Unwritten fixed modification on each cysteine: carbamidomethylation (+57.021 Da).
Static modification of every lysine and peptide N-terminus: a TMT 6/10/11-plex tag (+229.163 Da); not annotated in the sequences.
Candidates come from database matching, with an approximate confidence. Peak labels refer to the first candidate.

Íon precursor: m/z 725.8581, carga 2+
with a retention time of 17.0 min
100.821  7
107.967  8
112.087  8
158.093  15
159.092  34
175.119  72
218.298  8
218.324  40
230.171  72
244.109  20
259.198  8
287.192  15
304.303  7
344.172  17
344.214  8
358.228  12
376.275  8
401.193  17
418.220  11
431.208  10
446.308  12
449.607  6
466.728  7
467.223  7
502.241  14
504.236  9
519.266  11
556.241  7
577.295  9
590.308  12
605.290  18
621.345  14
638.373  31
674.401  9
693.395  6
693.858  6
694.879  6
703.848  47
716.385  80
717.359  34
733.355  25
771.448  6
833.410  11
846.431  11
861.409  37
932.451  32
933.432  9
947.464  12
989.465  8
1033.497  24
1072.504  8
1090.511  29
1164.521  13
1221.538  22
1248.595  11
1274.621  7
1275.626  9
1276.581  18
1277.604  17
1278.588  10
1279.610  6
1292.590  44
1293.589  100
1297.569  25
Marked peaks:
230.17 → intact tag
175.12 → y1
861.41 → b6
159.09 → Imm-W
932.45 → b7
1090.51 → b9
733.36 → b5
1033.50 → b8
605.29 → b4
1276.58 → b10
401.19 → y3-NH3
344.17 → y2-NH3
158.09 → y1-NH3
287.19 → b1
502.24 → y4-NH3
1164.52 → y10
947.46 → y8
590.31 → y5
846.43 → y7
1248.60 → a10
519.27 → y4
418.22 → y3
833.41 → a6
504.24 → b3
577.30 → a4
1072.50 → b9-H2O
259.20 → a1
112.09 → Imm-R-NH3
344.21 → b2
Best candidate: GGCTQQATGWR
Est. probability: 99%
Modifications: only the fixed ones
Monoisotopic mass: 1449.6986 Da
Mass error: +2.1 ppm
Bond coverage: 10 of 10
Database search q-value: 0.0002
Measured neutral mass: 1449.702 Da
Order not fixed by the main ion series: none

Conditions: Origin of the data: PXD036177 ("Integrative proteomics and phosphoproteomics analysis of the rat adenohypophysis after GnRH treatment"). Sample origin: Rattus norvegicus. Recorded for this sample: material: adenohypophysis; multiplexed conditions: negative control and GnRH (gonadorelin) treated. The peptides come from proteins digested with trypsin. Mass spectrometer Q Exactive HF, fragmentation HCD.